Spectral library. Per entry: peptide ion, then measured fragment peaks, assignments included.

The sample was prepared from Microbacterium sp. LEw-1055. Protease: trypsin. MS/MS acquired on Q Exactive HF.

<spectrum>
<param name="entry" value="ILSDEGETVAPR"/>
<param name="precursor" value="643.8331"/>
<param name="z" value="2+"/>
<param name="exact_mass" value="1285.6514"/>
<mz_array>104.9890 129.1023 175.1182 199.1809 211.6560 227.1764 255.1461 272.1714 277.8472 302.6994 343.2082 442.2754 543.3242 729.3885 858.4257 1060.4895</mz_array>
<intensity_array>0.07 0.08 0.21 1.00 0.07 0.24 0.07 0.09 0.07 0.13 0.11 0.07 0.09 0.37 0.14 0.61</intensity_array>
<ann>"" "" "y1" "a2" "" "b2" "y2-NH3" "y2" "" "" "y3" "y4" "y5" "y7" "y8" "y10"</ann>
</spectrum>
How sure: high

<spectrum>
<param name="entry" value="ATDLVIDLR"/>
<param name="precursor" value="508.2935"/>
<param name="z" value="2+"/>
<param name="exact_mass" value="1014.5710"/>
<mz_array>72.0815 74.0608 83.0609 84.0449 84.0813 86.0970 88.0397 100.0762 106.1165 110.0605 110.0715 120.0813 121.3775 127.0872 129.1025 136.0760 145.0976 155.0820 158.0930 173.0920 175.1194 185.1655 189.0876 201.1235 217.0820 229.1181 270.1089 272.1720 288.1200 288.2030 328.1884 403.2316 414.7990 516.3144 615.3803 616.3719 728.4602 843.4908</mz_array>
<intensity_array>0.21 0.07 0.05 0.04 0.13 0.65 0.04 0.18 0.03 0.05 0.05 0.16 0.04 0.06 0.04 0.06 0.37 0.25 0.05 0.21 0.29 0.05 0.04 0.38 0.06 0.07 0.26 0.06 0.26 1.00 0.04 0.05 0.04 0.19 0.25 0.04 0.05 0.13</intensity_array>
<ann>"Imm-V" "Imm-T" "" "" "" "Imm-L/I" "Imm-D" "" "" "" "" "" "" "" "" "" "a2" "b2-H2O" "y1-NH3" "b2" "y1" "" "internal TD-CO" "internal DL-CO" "internal TD" "internal DL" "b3-H2O" "" "b3" "y2" "internal DLV" "y3" "" "y4" "y5" "" "y6" "y7"</ann>
</spectrum>
How sure: fairly high
Lower-ranked matches: ATDLVLDLR [very low]